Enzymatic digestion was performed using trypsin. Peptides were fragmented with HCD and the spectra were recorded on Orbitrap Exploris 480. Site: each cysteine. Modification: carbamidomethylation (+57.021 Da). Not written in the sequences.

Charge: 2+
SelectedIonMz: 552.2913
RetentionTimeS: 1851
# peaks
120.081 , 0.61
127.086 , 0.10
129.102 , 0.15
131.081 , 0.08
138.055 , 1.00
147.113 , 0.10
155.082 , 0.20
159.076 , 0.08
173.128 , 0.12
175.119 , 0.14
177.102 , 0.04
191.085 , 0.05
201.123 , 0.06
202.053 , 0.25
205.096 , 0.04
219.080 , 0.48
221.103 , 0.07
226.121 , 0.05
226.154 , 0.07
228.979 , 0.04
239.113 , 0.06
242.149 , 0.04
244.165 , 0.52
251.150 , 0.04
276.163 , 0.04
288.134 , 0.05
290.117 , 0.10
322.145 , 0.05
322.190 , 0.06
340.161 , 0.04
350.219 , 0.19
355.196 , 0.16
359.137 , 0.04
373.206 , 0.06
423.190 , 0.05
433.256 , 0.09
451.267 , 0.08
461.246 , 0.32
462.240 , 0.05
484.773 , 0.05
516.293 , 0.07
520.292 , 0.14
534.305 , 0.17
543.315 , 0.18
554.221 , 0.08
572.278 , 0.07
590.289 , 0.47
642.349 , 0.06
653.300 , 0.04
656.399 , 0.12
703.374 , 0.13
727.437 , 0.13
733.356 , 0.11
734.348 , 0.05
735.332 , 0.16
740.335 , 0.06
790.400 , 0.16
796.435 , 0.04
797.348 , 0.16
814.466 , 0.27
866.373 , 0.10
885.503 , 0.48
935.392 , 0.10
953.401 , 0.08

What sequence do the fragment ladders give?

With a charge of 2+, the precursor at m/z 552.2913 amounts to 1102.568 Da as a neutral molecule.

The y-ion series, read from the C-terminus, with a start of 19.018 (water plus a proton):
y1 147.113: +128.095 = K
y2 244.165: +97.052 = P
y3 373.206: +129.041 = E
y5 543.315: +170.109 = a gap that fits A + V, or G + L/I (order open)
y6 656.399: +113.084 = L/I
y7 727.437: +71.038 = A
y8 814.466: +87.029 = S
y9 885.503: +71.037 = A
Subtract the last y ion from the whole peptide (MH+): 218.07 = a gap that fits A + M(+15.99), or M + S (order open)

Here is the b series, read from the N-terminus and starting from a proton (1.007):
b2 219.080: +218.073 = a gap that fits A + M(+15.99), or M + S (order open)
b3 290.117: +71.037 = A

Putting the steps together: <gap 218.073>ASAL<gap 170.109>EPK. This is not a full sequence. L stands for leucine or isoleucine, which have the same mass.

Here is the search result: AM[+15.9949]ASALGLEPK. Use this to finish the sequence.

218.073: AM[+15.9949], 218.073 by calculation
170.109: GL, 170.106 by calculation
Total: 1102.569 Da calculated, 1102.568 Da from the precursor.

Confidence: near certain
Assignments: 129.102 y1-H2O+, 147.113 y1+, 155.082 b2-CH4SO+, 191.085 a2+, 219.080 b2+, 226.121 b3-CH4SO+, 226.154 y2-H2O+, 242.149 internal ALG, 244.165 y2+, 290.117 b3+, 355.196 y3-H2O+, 359.137 b4-H2O+, 373.206 y3+, 520.292 prec-CH4SO++, 543.315 y5+, 656.399 y6+, 727.437 y7+, 814.466 y8+, 885.503 y9+
Likely also present: KGEFESGMSLEGQTR, 3+, precursor 552.59. Ions: 175.119 y1+, 461.246 y4+, 590.289 y5+, 703.374 y6+, 735.332 b7+, 790.400 y7+, 866.373 b8+, 953.401 b9+